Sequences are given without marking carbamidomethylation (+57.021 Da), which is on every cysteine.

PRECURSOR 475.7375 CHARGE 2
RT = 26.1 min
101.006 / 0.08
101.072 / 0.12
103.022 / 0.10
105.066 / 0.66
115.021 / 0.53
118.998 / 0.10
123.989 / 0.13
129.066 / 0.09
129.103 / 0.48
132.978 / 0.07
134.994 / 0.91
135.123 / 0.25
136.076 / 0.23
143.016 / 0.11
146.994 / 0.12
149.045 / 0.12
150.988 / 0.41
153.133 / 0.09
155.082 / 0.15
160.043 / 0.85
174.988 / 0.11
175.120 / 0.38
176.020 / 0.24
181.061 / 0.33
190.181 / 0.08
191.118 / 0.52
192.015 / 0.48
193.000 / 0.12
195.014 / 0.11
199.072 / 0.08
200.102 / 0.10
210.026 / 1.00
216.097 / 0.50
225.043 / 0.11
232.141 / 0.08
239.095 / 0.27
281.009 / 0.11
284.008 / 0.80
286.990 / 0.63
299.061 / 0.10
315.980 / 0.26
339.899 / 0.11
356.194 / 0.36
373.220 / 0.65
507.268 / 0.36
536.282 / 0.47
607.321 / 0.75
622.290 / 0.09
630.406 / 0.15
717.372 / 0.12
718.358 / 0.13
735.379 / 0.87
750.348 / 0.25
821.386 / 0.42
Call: SQQAYPTR
Match probability: 99%
Competing matches: none in contention
Modified residues: none; Molecular formula: C40H63N13O14; Theoretical neutral mass: 949.4617 Da; Mass error: -1.4 ppm; Share of listed intensity explained: 28%; Backbone bonds with an ion: 5 of 7; Organism: Mus musculus
Peak annotations:
101.006 / 0.08 "?"
101.072 / 0.12 "imm. Q"
103.022 / 0.10 "?"
105.066 / 0.66 "?"
115.021 / 0.53 "?"
118.998 / 0.10 "?"
123.989 / 0.13 "?"
129.066 / 0.09 "?"
129.103 / 0.48 "?"
132.978 / 0.07 "?"
134.994 / 0.91 "?"
135.123 / 0.25 "?"
136.076 / 0.23 "imm. Y"
143.016 / 0.11 "?"
146.994 / 0.12 "?"
149.045 / 0.12 "?"
150.988 / 0.41 "?"
153.133 / 0.09 "?"
155.082 / 0.15 "?"
160.043 / 0.85 "?"
174.988 / 0.11 "?"
175.120 / 0.38 "y1"
176.020 / 0.24 "?"
181.061 / 0.33 "?"
190.181 / 0.08 "?"
191.118 / 0.52 "?"
192.015 / 0.48 "?"
193.000 / 0.12 "?"
195.014 / 0.11 "?"
199.072 / 0.08 "b2-NH3"
200.102 / 0.10 "?"
210.026 / 1.00 "?"
216.097 / 0.50 "b2"
225.043 / 0.11 "?"
232.141 / 0.08 "?"
239.095 / 0.27 "?"
281.009 / 0.11 "?"
284.008 / 0.80 "?"
286.990 / 0.63 "?"
299.061 / 0.10 "?"
315.980 / 0.26 "?"
339.899 / 0.11 "?"
356.194 / 0.36 "y3-NH3"
373.220 / 0.65 "y3"
507.268 / 0.36 "?"
536.282 / 0.47 "y4"
607.321 / 0.75 "y5"
622.290 / 0.09 "?"
630.406 / 0.15 "?"
717.372 / 0.12 "y6-H2O"
718.358 / 0.13 "y6-NH3"
735.379 / 0.87 "y6"
750.348 / 0.25 "?"
821.386 / 0.42 "?"

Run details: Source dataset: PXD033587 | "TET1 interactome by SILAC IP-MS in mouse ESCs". Derived from Mus musculus. The enzyme used for digestion was trypsin. Data were collected with HCD fragmentation on LTQ Orbitrap Velos.